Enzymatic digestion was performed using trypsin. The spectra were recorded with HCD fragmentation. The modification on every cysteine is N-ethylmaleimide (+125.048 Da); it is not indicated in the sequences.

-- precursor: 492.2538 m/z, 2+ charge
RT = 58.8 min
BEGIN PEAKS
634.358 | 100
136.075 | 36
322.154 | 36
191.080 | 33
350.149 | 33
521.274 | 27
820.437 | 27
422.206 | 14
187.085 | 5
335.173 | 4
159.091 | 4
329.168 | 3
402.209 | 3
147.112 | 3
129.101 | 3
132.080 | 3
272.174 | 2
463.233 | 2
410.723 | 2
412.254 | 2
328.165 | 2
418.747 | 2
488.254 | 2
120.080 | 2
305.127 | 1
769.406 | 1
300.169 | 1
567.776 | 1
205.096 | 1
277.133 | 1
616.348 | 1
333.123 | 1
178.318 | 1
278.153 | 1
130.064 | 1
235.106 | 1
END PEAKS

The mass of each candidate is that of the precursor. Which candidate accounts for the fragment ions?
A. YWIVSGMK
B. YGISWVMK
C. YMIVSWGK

A

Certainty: firm
Assigned peaks:
634.358,y6
136.075,imm Y
322.154,a2
350.149,b2
521.274,y5
820.437,y7
422.206,y4
335.173,y3
159.091,imm W
402.209,y7-17^2
147.112,y1
129.101,y1-18
272.174,internal-WI-28
463.233,b3
410.723,y7^2
300.169,internal-WI
616.348,y6-18
278.153,y2